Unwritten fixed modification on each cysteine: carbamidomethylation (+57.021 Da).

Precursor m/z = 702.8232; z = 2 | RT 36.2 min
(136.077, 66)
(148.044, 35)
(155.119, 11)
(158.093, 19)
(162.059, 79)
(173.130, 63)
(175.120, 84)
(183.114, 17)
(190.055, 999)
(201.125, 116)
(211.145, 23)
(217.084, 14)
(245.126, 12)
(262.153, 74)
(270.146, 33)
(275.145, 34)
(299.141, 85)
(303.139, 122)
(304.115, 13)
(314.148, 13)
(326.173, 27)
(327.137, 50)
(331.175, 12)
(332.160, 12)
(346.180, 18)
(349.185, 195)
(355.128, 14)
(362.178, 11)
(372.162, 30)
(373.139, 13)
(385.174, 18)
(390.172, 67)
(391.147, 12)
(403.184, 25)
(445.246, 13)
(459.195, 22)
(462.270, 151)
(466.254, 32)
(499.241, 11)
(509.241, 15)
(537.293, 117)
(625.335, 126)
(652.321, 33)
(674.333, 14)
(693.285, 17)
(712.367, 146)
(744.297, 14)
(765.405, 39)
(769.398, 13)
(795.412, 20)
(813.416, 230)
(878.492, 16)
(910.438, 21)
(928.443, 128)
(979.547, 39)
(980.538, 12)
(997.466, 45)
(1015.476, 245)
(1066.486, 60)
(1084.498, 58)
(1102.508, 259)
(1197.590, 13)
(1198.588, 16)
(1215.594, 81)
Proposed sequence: (+42.01)-M(+15.99)ISSDTSYLSSR
Certainty: 0.99
Mods: acetylation on the N-terminus and oxidation on M1
Chemical formula: C57H93N15O24S
Calculated mass: 1403.6239 Da
Bonds covered: 11 of 11
Source protein: 1-aminocyclopropane-1-carboxylate synthase-like protein 1 (ACCS, Q96QU6)
Location: 55-66
Species: Homo sapiens
Precursor neutral mass: 1403.632 Da
Order not fixed by the main ion series: none
Assigned peaks: b1 at 190.055, y10 at 1102.508, y9 at 1015.476, y7 at 813.416, y3 at 349.185, y4 at 462.270, y6 at 712.367, y8 at 928.443, y5 at 625.335, b2 at 303.139, internal-IS at 201.125, y1 at 175.120, y11 at 1215.594, a1 at 162.059, y2 at 262.153, b3 at 390.172, immonium Y at 136.077, internal-IS-CO at 173.130, y10-H2O at 1084.498, y9-H2O at 997.466, a2 at 275.145, b3-H2O at 372.162, b3-CH4SO at 326.173, internal-ISSD at 403.184, b4-H2O at 459.195, y8-H2O at 910.438, y7-H2O at 795.412, y1-NH3 at 158.093, internal-IS-H2O at 183.114, b6 at 693.285, y11-H2O iso1 at 1198.588, internal-DT at 217.084, internal-SDT at 304.115, y11-H2O at 1197.590, y4-NH3 at 445.246, y2-NH3 at 245.126, y3-NH3 at 332.160, y3-H2O at 331.175, internal-SSDT at 391.147, a3 at 362.178, y9-H2O++ at 499.241

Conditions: Sample species: Homo sapiens. The data were collected using HCD fragmentation.